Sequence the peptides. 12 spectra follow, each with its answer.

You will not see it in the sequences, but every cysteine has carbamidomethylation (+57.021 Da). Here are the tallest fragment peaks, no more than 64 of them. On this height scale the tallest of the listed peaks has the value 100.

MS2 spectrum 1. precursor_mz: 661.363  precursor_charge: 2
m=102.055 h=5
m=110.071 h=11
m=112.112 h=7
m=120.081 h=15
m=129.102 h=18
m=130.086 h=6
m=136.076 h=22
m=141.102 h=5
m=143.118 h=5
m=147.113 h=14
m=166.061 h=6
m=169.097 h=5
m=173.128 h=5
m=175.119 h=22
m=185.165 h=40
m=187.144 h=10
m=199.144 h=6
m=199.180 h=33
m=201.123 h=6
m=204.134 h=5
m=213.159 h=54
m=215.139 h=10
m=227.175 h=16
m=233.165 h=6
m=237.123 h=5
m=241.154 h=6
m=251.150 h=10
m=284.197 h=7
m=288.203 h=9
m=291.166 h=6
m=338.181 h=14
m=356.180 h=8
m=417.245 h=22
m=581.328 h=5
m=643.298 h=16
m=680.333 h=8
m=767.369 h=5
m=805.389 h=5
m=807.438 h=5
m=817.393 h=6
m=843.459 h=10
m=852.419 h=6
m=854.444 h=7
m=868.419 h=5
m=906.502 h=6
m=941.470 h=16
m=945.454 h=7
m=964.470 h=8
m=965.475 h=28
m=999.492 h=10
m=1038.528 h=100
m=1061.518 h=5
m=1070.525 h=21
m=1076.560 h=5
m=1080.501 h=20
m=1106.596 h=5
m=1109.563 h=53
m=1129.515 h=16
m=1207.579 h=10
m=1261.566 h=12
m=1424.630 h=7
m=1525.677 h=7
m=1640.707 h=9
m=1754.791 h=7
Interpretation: LVAPSCLYLASK (confident, 99%)
Intensity explained: 40%
Neutral mass: 1320.711 Da
Peak identities: y1 +K = 147.113; y5 = 581.328; y7 +CL = 854.444; y8 +S = 941.470; y9 +P = 1038.528; y10 +A = 1109.563; b2 +LV = 213.159; b3 +A = 284.197; y1-H2O = 129.102; y1-NH3 = 130.086; a2 = 185.165; immonium Y = 136.076

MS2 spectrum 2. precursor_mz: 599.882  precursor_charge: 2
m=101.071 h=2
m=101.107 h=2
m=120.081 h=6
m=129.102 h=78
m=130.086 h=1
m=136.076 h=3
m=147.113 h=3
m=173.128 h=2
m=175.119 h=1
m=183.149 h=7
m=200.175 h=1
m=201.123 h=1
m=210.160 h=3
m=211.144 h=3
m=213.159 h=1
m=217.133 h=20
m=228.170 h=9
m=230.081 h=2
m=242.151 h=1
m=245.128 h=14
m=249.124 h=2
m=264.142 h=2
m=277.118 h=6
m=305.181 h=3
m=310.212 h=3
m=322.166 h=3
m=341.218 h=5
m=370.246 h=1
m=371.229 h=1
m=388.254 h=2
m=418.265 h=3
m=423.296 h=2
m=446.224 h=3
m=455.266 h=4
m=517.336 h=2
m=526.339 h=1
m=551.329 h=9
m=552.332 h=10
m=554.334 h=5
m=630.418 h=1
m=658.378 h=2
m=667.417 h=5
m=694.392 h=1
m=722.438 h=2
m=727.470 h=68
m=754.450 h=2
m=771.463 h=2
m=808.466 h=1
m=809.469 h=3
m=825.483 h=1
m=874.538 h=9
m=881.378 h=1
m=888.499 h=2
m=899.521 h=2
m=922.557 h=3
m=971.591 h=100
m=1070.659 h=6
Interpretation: KVPFPLVISAK (confident, 99%)
Intensity explained: 83%
Neutral mass: 1197.749 Da
Peak identities: y1 +K = 147.113; y3 +SA = 305.181; y4 +I = 418.265; y5 +V = 517.336; y6 +L = 630.418; y7 +P = 727.470; y8 +F = 874.538; y9 +P = 971.591; y10 +V = 1070.659; b2 +KV = 228.170; y1-H2O = 129.102; y1-NH3 = 130.086; y2-NH3 = 201.123; b2-H2O = 210.160; b2-NH3 = 211.144; b4-NH3 = 455.266; b5-H2O = 551.329; a1 = 101.107; a2 = 200.175; int(LV) = 213.159; int(PF-CO) = 217.133; int(PF) = 245.128; int(PLV) = 310.212; int(VISA) = 371.229; int(PLVI) = 423.296; int(PFPLV) = 554.334; int(PFPLVI) = 667.417; immonium F = 120.081

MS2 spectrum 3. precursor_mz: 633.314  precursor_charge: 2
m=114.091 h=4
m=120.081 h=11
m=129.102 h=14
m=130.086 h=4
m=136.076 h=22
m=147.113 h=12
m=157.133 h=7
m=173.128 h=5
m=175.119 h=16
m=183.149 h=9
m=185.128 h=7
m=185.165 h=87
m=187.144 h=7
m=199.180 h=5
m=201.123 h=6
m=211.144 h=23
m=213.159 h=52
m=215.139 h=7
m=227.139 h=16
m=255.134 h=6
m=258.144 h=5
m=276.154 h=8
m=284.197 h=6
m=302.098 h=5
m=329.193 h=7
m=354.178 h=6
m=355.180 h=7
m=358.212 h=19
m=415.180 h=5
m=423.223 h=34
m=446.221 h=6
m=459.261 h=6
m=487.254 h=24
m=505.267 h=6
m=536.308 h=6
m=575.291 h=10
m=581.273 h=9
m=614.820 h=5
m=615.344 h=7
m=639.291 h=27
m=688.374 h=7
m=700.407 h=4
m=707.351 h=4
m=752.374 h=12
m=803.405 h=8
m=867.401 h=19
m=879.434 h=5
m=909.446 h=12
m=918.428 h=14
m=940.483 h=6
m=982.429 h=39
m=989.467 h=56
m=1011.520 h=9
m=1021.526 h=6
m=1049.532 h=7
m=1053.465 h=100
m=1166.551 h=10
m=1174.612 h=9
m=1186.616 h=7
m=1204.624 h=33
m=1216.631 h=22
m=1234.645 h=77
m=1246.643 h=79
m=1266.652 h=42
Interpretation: VLADDIYM(+15.99)GPR (confident, 99%)
Intensity explained: 45%
From protein: DNA-directed RNA polymerase subunit beta'' (rpoC2, Q3C1G9)
Neutral mass: 1264.613 Da
Peak identities: y1 +R = 175.119; y3 +GP = 329.193; y5 +YM(+15.99) = 639.291; y6 +I = 752.374; y7 +D = 867.401; y8 +D = 982.429; y9 +A = 1053.465; y10 +L = 1166.551; b2 +VL = 213.159; b3 +A = 284.197; y5-CH4SO = 575.291; y6-CH4SO = 688.374; y7-CH4SO = 803.405; y8-CH4SO = 918.428; y9-CH4SO = 989.467; a2 = 185.165; int(ADD) = 302.098; int(LADD) = 415.180; immonium Y = 136.076

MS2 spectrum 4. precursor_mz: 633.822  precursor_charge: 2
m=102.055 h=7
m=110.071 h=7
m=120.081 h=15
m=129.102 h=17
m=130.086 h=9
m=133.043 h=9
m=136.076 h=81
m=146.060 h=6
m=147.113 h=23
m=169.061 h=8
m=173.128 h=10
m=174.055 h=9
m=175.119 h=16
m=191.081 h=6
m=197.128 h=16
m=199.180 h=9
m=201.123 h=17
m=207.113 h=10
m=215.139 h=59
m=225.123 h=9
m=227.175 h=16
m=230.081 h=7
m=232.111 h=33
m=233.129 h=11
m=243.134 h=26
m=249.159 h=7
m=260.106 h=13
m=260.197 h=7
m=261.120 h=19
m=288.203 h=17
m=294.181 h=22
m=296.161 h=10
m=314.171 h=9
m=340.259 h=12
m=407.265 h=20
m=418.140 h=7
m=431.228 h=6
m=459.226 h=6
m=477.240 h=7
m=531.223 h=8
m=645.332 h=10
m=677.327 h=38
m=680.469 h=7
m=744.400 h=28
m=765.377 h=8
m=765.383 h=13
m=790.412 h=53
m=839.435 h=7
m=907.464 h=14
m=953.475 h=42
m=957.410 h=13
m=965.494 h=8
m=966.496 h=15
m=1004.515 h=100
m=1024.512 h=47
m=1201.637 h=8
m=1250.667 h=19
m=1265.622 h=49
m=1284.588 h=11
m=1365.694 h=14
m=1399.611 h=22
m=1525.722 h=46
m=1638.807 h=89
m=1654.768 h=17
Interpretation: ELAYLCQEIK (confident, 99%)
Intensity explained: 36%
Neutral mass: 1265.629 Da
Peak identities: y1 +K = 147.113; y2 +I = 260.197; y5 +CQE = 677.327; y6 +L = 790.412; y7 +Y = 953.475; y8 +A = 1024.512; b2 +EL = 243.134; b3 +A = 314.171; y1-H2O = 129.102; y1-NH3 = 130.086; b2-H2O = 225.123; b3-H2O = 296.161; b4-H2O = 459.226; a1 = 102.055; a2 = 215.139; int(CQE) = 418.140; int(LCQE) = 531.223; immonium C(cam) = 133.043; immonium Y = 136.076

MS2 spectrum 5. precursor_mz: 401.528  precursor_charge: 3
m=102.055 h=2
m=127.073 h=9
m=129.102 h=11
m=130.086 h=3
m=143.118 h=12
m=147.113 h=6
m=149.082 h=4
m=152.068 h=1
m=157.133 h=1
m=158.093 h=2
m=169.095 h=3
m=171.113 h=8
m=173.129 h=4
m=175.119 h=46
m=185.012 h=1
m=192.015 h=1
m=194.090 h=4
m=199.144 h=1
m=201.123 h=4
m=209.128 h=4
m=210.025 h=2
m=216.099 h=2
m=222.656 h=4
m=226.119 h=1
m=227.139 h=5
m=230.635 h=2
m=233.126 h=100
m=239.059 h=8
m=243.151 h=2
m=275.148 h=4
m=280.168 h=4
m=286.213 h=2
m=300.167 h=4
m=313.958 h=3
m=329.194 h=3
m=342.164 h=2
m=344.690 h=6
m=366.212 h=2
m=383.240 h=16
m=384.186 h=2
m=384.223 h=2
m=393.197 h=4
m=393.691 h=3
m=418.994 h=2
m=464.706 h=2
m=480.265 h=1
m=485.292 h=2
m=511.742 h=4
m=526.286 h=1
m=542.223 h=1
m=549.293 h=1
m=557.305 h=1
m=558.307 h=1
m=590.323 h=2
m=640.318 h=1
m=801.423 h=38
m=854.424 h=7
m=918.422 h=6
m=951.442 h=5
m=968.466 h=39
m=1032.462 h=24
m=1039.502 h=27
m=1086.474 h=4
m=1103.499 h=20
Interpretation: VANGGM(+15.99)GDRPGR (confident, 99%)
Intensity explained: 41%
Neutral mass: 1201.562 Da
Peak identities: y1 +R = 175.119; y3 +PG = 329.194; y4 +R = 485.292; y4++ = 243.151; y9 = 918.422; y10 +N = 1032.462; y11 +A = 1103.499; b2 +VA = 171.113; y1-NH3 = 158.093; y6-NH3 = 640.318; y7-H2O++ = 393.691; y9-CH4SO = 854.424; y10-CH4SO = 968.466; y11-CH4SO = 1039.502; y11-NH3 = 1086.474; a2 = 143.118

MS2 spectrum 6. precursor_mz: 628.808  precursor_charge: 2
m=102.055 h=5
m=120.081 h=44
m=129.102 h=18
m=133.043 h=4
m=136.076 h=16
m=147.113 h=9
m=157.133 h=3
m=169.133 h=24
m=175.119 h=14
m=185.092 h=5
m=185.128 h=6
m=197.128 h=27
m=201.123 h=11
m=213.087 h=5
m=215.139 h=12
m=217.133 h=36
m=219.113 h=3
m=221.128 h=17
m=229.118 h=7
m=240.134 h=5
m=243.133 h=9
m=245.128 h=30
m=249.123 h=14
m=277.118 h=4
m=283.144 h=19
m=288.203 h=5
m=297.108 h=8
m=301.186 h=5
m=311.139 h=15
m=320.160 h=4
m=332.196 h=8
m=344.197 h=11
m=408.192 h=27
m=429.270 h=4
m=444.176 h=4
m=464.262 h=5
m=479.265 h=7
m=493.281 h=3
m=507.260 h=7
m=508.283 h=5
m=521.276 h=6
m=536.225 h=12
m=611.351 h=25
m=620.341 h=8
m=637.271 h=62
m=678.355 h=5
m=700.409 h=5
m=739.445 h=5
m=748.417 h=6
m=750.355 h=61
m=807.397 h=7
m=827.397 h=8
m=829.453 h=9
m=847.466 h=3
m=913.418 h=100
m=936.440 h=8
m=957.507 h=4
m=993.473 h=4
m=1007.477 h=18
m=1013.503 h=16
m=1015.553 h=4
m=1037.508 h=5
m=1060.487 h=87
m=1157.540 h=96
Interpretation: VPFYITCSNR (confident, 99%)
Intensity explained: 70%
Neutral mass: 1255.601 Da
Peak identities: y1 +R = 175.119; y4 +CSN = 536.225; y5 +T = 637.271; y6 +I = 750.355; y7 +Y = 913.418; y8 +F = 1060.487; y9 +P = 1157.540; b2 +VP = 197.128; b3 +F = 344.197; b4 +Y = 507.260; b5 +I = 620.341; a2 = 169.133; a4 = 479.265; int(IT) = 215.139; int(PF-CO) = 217.133; int(PF) = 245.128; int(FY-CO) = 283.144; int(FY) = 311.139; int(PFY) = 408.192; int(PFYI) = 521.276; immonium F = 120.081; immonium C(cam) = 133.043; immonium Y = 136.076

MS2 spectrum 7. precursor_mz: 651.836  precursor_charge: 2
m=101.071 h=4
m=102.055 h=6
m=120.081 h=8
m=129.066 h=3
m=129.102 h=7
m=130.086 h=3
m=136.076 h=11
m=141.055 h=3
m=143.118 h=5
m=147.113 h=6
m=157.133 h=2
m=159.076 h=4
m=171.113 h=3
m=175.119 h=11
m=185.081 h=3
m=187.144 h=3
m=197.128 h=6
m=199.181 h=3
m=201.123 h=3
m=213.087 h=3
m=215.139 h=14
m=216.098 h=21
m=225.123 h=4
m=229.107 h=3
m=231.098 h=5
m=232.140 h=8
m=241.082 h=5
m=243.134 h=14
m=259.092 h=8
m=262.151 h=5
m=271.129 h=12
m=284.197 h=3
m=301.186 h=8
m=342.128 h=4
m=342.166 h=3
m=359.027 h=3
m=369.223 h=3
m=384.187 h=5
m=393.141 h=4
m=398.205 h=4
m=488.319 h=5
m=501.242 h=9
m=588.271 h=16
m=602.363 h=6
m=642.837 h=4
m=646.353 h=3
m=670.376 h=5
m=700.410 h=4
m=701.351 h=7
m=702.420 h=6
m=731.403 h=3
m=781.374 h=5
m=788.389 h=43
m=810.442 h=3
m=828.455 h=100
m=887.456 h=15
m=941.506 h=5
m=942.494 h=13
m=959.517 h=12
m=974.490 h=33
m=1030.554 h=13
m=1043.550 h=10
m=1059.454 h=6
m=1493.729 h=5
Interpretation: TGGLSVSLSGPDGR (confident, 99%)
Intensity explained: 30%
Neutral mass: 1301.657 Da
Peak identities: y1 +R = 175.119; y2 +G = 232.140; y5 +GPD = 501.242; y6 +S = 588.271; y7 +L = 701.351; y8 +S = 788.389; y9 +V = 887.456; y10 +S = 974.490; b2 +TG = 159.076; b3 +G = 216.098; b5-H2O = 398.205

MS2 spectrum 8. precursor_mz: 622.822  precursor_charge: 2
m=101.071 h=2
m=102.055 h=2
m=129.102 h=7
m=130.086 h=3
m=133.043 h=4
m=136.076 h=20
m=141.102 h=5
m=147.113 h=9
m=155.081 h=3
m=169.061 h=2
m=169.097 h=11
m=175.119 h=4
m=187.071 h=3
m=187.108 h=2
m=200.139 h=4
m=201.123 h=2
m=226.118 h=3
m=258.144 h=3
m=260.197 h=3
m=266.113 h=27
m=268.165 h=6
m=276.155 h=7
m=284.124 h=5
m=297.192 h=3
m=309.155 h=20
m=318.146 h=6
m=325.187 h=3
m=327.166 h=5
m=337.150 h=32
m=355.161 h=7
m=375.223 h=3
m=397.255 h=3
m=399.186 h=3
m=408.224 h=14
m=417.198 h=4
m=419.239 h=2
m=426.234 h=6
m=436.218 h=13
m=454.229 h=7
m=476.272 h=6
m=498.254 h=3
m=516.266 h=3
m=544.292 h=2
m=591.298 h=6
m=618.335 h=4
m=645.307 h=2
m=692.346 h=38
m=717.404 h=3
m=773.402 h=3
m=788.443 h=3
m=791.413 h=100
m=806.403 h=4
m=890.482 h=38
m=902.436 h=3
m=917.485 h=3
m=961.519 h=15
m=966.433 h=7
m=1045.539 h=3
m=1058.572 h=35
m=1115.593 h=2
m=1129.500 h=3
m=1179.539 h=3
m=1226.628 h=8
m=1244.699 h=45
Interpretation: QAQEAVAQPFR (probable, 85%)
Intensity explained: 4%
Neutral mass: 1243.629 Da
Peak identities: y1 +R = 175.119; y3 +PF = 419.239; y5 +AQ = 618.335; y6 +V = 717.404; y7 +A = 788.443; y8 +E = 917.485; y9 +Q = 1045.539; a1 = 101.071; immonium E = 102.055

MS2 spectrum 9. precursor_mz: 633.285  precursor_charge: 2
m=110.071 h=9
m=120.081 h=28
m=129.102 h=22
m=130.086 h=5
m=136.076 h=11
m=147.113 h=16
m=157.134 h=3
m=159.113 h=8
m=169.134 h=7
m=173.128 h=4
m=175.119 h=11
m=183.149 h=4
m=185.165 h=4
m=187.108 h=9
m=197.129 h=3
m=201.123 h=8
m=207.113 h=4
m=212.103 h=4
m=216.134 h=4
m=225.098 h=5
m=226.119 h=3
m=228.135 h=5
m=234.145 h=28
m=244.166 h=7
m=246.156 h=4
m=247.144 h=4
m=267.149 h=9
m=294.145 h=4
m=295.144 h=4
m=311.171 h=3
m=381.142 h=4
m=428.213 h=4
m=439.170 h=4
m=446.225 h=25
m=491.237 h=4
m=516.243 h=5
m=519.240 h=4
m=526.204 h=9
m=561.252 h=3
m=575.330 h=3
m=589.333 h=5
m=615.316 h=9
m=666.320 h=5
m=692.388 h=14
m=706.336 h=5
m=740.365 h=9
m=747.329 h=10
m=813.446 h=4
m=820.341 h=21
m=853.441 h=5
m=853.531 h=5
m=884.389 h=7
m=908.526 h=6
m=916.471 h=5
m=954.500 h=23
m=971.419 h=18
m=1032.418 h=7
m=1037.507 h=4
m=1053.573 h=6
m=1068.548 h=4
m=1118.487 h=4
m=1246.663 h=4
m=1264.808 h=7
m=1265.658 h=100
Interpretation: FFSHWDPDSK (confident, 99%)
Intensity explained: 41%
Neutral mass: 1264.555 Da
Peak identities: y1 +K = 147.113; y2 +S = 234.145; y4 +PD = 446.225; y5 +D = 561.252; y6 +W = 747.329; y7 +H = 884.389; y8 +S = 971.419; y9 +F = 1118.487; b2 +FF = 295.144; b4 +SH = 519.240; b6 +WD = 820.341; b8 +PD = 1032.418; y1-H2O = 129.102; y1-NH3 = 130.086; y2-H2O = 216.134; y4-H2O = 428.213; a2 = 267.149; a4 = 491.237; int(HWD) = 439.170; int(SHWD) = 526.204; immonium H = 110.071; immonium F = 120.081

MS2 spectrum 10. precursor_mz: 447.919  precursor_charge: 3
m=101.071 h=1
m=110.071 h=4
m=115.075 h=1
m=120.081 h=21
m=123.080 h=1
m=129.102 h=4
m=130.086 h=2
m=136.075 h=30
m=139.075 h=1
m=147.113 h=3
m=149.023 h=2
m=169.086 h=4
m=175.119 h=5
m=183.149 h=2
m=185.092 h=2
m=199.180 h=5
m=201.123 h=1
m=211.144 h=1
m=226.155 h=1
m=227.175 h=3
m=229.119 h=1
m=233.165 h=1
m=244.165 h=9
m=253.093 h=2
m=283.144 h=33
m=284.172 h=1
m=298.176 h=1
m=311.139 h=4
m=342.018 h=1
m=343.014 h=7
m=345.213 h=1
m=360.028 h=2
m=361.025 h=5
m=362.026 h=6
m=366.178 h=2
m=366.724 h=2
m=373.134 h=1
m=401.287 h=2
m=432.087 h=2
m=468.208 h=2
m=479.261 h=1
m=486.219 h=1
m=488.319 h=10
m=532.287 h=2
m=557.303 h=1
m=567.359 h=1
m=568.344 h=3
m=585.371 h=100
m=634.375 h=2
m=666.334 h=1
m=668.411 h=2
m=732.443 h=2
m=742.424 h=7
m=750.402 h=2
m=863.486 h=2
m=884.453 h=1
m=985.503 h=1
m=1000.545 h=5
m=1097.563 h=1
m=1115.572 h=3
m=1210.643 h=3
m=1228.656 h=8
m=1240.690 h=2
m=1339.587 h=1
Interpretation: ILDHLEYLTPK (confident, 99%)
Intensity explained: 26%
Neutral mass: 1340.735 Da
Peak identities: y1 +K = 147.113; y2 +P = 244.165; y3 +T = 345.213; y6 +EYL = 750.402; y7 +L = 863.486; y8 +H = 1000.545; y9 +D = 1115.572; y10 +L = 1228.656; b2 +IL = 227.175; b4 +DH = 479.261; b7 +LEY = 884.453; y1-H2O = 129.102; y1-NH3 = 130.086; y2-H2O = 226.155; y9-H2O = 1097.563; y10-H2O = 1210.643; a2 = 199.180; int(LDH) = 366.178; immonium H = 110.071; immonium Y = 136.075

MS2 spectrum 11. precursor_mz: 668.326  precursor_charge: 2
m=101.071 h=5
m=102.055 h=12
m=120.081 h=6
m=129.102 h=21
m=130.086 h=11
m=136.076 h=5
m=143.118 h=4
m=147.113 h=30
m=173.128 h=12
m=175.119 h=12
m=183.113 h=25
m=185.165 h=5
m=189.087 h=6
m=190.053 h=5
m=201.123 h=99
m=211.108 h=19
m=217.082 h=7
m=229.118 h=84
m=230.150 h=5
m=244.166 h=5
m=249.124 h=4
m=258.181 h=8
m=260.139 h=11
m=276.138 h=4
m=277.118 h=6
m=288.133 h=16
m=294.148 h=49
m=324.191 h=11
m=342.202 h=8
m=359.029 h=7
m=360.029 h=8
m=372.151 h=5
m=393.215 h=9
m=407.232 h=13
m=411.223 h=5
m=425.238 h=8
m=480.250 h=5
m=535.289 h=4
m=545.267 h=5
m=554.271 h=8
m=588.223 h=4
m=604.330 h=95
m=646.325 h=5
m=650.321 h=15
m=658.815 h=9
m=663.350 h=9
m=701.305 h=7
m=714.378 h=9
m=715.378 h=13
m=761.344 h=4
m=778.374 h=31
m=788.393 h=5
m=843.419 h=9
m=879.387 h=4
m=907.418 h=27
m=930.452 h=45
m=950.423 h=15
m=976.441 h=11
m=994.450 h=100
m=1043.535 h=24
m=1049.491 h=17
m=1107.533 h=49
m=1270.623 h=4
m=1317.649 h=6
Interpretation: EVLSEDQQIM(+15.99)K (confident, 99%)
Intensity explained: 68%
Neutral mass: 1334.637 Da
Peak identities: y1 +K = 147.113; y2 +M(+15.99) = 294.148; y3 +I = 407.232; y4 +Q = 535.289; y5 +Q = 663.350; y6 +D = 778.374; y7 +E = 907.418; y8 +S = 994.450; y9 +L = 1107.533; y9++ = 554.271; b2 +EV = 229.118; b3 +L = 342.202; y1-H2O = 129.102; y1-NH3 = 130.086; y2-CH4SO = 230.150; y2-H2O = 276.138; y2-NH3 = 277.118; y5-NH3 = 646.325; y6-CH4SO = 714.378; y6-NH3 = 761.344; y7-CH4SO = 843.419; y8-CH4SO = 930.452; y8-H2O = 976.441; y9-CH4SO = 1043.535; y9-H2O++ = 545.267; b2-H2O = 211.108; b3-H2O = 324.191; b4-H2O = 411.223; a1 = 102.055; a2 = 201.123; int(SE-CO) = 189.087; int(SE) = 217.082; int(DQQ) = 372.151; immonium Q = 101.071

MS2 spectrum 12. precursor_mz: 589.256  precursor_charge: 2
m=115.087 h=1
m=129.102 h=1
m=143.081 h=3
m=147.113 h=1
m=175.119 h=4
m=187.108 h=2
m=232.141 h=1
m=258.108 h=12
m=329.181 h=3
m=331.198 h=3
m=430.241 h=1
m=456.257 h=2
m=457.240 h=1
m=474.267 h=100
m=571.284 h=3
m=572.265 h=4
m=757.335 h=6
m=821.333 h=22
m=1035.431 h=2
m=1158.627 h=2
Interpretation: AADVPM(+15.99)GDEEK (probable, 90%)
Intensity explained: 28%
Neutral mass: 1176.497 Da
Peak identities: y1 +K = 147.113; y7 = 821.333; y9 +DV = 1035.431; b2 +AA = 143.081; b3 +D = 258.108; y1-H2O = 129.102; y7-CH4SO = 757.335; a2 = 115.087

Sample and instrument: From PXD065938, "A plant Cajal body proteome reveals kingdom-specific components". Sample origin: Nicotiana benthamiana. Cleaved with trypsin. These are deconvoluted peaks, so an ion of higher charge, the precursor included, can appear at its 1+ m/z.